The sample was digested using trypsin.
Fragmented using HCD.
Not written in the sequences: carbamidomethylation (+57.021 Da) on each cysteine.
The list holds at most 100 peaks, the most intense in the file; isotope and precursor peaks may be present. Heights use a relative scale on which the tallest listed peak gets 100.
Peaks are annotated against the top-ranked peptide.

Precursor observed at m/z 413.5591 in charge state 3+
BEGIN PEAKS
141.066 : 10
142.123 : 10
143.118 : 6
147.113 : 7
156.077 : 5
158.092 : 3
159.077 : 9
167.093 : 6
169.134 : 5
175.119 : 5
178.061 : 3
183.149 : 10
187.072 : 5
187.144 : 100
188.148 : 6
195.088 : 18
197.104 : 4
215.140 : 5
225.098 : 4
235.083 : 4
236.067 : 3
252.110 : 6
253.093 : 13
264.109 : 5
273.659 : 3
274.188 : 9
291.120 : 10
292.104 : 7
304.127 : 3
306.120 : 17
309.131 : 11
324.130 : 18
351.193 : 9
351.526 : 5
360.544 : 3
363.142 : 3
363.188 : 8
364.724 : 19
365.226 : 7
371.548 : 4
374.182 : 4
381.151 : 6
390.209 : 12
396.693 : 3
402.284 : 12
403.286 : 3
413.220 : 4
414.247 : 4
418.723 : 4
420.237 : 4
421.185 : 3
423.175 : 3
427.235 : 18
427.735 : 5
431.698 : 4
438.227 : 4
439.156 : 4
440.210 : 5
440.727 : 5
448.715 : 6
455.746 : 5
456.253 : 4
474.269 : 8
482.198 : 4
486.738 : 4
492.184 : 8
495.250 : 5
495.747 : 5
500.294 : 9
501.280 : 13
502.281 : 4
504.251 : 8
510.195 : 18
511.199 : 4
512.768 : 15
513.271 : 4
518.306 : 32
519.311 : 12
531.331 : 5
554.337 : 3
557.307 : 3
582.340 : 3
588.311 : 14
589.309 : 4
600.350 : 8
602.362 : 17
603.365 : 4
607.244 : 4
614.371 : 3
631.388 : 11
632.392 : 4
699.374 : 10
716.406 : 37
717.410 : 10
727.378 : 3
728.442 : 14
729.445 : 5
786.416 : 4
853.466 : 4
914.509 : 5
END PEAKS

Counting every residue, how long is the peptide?
11 residues.

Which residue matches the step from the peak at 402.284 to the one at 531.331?
Delta = 129.047; match: glutamate (E) (residue mass 129.043).

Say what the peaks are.
147.113 y1, 187.144 a2, 188.148 a2 iso1, 215.140 b2, 309.131 internal-NGH, 402.284 y3, 403.286 y3 iso1, 418.723 y7-NH3++, 423.175 internal-NGHN, 427.235 y7++, 427.735 y7++ iso1, 455.746 y8++, 504.251 y9-NH3++, 512.768 y9++, 513.271 y9++ iso1, 531.331 y4, 602.362 y5, 603.365 y5 iso1, 699.374 y6-NH3, 716.406 y6, 717.410 y6 iso1, 853.466 y7

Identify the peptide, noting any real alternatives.
TINGHNAEVRK
Estimated probability: 99%

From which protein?
Heterogeneous nuclear ribonucleoproteins A2/B1 (HNRNPA2B1, A0A3Q2L4I4), residues 278 to 288.

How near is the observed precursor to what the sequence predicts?
The calculated m/z equals 413.5582; accordingly, the error equals +2.2 ppm.